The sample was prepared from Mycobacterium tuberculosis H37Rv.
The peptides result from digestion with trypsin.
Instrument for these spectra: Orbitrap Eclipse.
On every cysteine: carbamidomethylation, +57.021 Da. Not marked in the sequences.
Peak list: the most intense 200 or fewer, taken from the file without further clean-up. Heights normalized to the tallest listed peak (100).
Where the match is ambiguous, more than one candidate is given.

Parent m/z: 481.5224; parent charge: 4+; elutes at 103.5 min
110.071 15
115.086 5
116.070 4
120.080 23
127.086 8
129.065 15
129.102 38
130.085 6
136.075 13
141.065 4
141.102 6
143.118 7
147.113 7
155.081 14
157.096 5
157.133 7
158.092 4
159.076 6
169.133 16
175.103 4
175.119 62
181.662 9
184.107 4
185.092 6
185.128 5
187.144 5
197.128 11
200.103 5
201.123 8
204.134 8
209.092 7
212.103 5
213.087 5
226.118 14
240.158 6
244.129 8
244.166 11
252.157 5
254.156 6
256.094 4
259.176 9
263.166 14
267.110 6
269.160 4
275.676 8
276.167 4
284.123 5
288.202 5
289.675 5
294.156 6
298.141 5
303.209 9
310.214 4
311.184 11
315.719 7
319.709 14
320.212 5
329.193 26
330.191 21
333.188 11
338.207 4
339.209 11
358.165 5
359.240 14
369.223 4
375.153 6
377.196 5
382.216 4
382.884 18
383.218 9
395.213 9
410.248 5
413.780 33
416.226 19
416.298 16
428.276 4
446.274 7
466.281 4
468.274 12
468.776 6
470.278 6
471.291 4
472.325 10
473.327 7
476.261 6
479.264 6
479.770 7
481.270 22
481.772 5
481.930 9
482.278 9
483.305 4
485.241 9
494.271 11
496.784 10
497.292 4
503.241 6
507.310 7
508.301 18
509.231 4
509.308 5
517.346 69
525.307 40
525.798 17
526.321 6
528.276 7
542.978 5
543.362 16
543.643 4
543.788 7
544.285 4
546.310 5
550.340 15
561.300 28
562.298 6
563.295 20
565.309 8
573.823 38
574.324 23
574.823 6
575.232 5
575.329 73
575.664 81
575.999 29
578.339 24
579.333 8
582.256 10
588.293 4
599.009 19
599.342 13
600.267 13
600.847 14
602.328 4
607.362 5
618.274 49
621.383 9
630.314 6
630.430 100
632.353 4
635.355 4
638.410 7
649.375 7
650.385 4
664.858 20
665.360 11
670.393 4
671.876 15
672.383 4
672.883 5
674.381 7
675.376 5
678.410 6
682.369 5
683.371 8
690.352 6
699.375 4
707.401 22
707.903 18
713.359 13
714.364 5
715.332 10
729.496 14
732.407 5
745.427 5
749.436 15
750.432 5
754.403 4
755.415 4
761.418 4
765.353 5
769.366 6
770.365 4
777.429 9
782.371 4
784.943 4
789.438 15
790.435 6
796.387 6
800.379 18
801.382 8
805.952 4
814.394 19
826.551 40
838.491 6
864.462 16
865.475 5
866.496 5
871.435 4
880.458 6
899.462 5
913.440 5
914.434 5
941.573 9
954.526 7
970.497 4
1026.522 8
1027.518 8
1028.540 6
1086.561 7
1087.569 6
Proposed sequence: GAAPGRPVAPGGPAELPPRR
Probability: 99%
Modifications: none; Formula: C84H139N29O23; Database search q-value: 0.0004; Source protein: Secreted protein (A4S10_00406, A0A045J2K4)
Labelled peaks: y(1) 175.119 | y(3) 428.276 | y(4)(2+) 263.166 | y(5) 638.410 | y(5)(2+) 319.709 | y(7) 838.491 | y(8)(2+) 468.274 | y(9)(2+) 496.784 | y(11)(2+) 573.823 | y(11)(3+) 382.884 | y(14)(2+) 707.401 | y(16)(3+) 542.978 | y(17)(3+) 575.329 | y(18)(3+) 599.009 | b(2) 129.065 | b(3) 200.103 | b(9) 777.429 | y(1)-NH3 158.092 | y(4)-NH3 508.301 | y(5)-NH3 621.383 | y(6)-H2O 749.436 | y(11)-NH3(2+) 565.309 | int. PGG 212.103 | int. APG 226.118 | int. PAE 298.141 | int. PGR 311.184 | int. GRPV 410.248 | int. PVAPGG 479.264 | int. PGGPAE 509.231 | int. PGRPVA 578.339 | y(5)(2+) 13C 320.212 | y(11)(3+) 13C 383.218 | y(8)(2+) 13C 468.776 | y(4)-NH3 13C 509.308 | y(11)(2+) 13C 574.324 | y(11)(2+) 13C2 574.823 | y(17)(3+) 13C 575.664 | y(17)(3+) 13C2 575.999 | y(18)(3+) 13C 599.342 | y(14)(2+) 13C 707.903
Looks chimeric with: DKTGTDPVITLKR [z=3] - b(2) 244.129 | y(3) 416.298 | y(4) 517.346 | b(6) 618.274 | y(5) 630.430 | y(6) 729.496 | b(8) 814.394 | y(7) 826.551 | y(8) 941.573